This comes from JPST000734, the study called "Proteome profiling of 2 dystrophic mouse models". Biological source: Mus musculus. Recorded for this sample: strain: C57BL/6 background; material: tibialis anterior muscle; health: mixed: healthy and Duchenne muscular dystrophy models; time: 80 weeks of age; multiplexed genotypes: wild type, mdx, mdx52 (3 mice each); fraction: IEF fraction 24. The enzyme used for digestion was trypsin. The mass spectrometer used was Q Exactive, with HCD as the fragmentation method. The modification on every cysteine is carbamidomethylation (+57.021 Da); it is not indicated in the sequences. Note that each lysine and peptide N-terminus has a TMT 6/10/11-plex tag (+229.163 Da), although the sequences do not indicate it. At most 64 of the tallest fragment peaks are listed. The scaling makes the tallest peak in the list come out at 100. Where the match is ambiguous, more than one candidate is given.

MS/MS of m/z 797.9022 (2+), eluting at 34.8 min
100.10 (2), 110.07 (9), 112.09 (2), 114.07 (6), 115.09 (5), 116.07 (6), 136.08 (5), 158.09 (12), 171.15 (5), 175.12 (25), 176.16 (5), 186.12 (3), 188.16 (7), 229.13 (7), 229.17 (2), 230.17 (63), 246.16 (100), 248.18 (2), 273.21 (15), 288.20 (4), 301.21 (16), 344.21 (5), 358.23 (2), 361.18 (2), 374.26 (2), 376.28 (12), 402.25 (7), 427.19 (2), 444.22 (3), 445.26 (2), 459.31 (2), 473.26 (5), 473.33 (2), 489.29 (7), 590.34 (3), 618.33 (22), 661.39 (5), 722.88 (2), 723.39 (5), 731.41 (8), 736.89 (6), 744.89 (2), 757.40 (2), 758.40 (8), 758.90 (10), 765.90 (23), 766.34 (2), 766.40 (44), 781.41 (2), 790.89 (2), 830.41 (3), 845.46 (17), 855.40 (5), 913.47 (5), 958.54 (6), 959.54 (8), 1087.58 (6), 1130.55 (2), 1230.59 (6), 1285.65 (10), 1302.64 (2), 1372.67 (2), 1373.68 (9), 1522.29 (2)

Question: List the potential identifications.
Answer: ATSELNLEM[+15.9949]DAR - confident, 99%

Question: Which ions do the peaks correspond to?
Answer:
112.09  immonium R-NH3
158.09  y1-NH3
175.12  y1
229.13  y2-NH3
230.17  whole tag
246.16  y2
273.21  a1
301.21  b1
361.18  y3
374.26  a2
402.25  b2
444.22  y4-CH4SO
489.29  b3
590.34  a4
618.33  b4
731.41  b5
765.90  precursor-CH4SO^2+
845.46  b6
913.47  y8-CH4SO
958.54  b7
959.54  b7 isotope
1087.58  b8
1230.59  y11-CH4SO
1285.65  b10-CH4SO

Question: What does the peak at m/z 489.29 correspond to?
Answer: The identity of the m/z 489.29 peak is b3: the first 3 residues (ATS), charge 1+.

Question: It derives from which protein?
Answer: Platelet-derived growth factor receptor alpha (Pdgfra, P26618), residues 210 to 221.

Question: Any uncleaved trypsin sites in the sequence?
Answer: No missed sites.